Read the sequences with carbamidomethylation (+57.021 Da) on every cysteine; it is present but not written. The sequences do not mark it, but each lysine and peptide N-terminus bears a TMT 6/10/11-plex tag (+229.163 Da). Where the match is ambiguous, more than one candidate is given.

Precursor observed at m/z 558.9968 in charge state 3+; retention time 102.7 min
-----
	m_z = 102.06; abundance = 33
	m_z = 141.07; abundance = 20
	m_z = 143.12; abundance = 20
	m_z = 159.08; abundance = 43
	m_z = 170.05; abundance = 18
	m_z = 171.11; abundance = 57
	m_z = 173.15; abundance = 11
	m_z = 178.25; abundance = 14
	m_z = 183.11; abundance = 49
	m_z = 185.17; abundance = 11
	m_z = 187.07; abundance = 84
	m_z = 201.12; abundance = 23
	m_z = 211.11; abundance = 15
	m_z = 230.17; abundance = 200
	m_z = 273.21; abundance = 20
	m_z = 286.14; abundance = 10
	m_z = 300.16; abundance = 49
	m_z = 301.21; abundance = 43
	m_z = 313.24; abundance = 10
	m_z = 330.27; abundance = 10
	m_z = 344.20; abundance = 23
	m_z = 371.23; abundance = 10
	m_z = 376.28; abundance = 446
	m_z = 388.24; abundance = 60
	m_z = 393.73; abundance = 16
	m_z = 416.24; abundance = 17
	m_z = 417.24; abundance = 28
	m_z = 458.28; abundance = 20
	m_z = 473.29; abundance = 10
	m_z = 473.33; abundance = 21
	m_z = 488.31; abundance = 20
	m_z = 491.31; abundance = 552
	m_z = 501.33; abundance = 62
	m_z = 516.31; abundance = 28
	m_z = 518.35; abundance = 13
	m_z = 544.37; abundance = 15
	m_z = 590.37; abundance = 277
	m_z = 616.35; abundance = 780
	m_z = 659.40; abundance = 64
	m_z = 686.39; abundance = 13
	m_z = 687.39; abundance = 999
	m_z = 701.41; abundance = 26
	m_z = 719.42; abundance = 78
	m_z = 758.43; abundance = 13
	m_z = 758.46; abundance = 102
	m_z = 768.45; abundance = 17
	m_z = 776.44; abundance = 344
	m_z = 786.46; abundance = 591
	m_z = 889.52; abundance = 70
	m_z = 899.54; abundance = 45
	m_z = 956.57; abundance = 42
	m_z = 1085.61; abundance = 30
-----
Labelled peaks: 376.28 is y1 +K, 491.31 is y2 +D, 590.37 is y3 +V, 719.42 is y4 +E, 776.44 is y5 +G, 889.52 is y6 +L, 301.21 is b1 +A, 388.24 is b2 +S, 501.33 is b3 +L, 616.35 is b4 +D, 687.39 is b5 +A, 786.46 is b6 +V, 899.54 is b7 +L, 956.57 is b8 +G, 1085.61 is b9 +E, 473.29 is y2-H2O, 701.41 is y4-H2O, 758.43 is y5-H2O, 768.45 is b6-H2O, 273.21 is a1, 473.33 is a3, 659.40 is a5, 758.46 is a6, 143.12 is internal-AV-CO, 159.08 is internal-DA-CO, 171.11 is internal-AV, 183.11 is internal-SL-H2O, 187.07 is internal-DA, 201.12 is internal-SL, 286.14 is internal-DAV, 300.16 is internal-LDA, 102.06 is immonium E, 230.17 is intact tag
ID: ASLDAVLGEVDK, probability 99%
Formula: C68[13C]8H129N15[15N]2O24 | Monoisotopic mass: 1673.9605 Da | Mass error: +4.8 ppm | Matched intensity: 94% | Protein: NADH-quinone oxidoreductase subunit D (nuoD, Q24UB8) | Position in protein: 359-370 | Specificity: one end was not made by the enzyme | Order taken from the database: none

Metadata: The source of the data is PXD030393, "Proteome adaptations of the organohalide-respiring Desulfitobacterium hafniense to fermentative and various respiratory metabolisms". Sample organism: Desulfitobacterium hafniense DCB-2. Experimental condition: strain: DCB-2; material: cells; extract: OFF-Gel peptide fraction; fraction: 01. For digestion, trypsin was used. For these measurements the instrument was Orbitrap Fusion Lumos and fragmentation was done by HCD.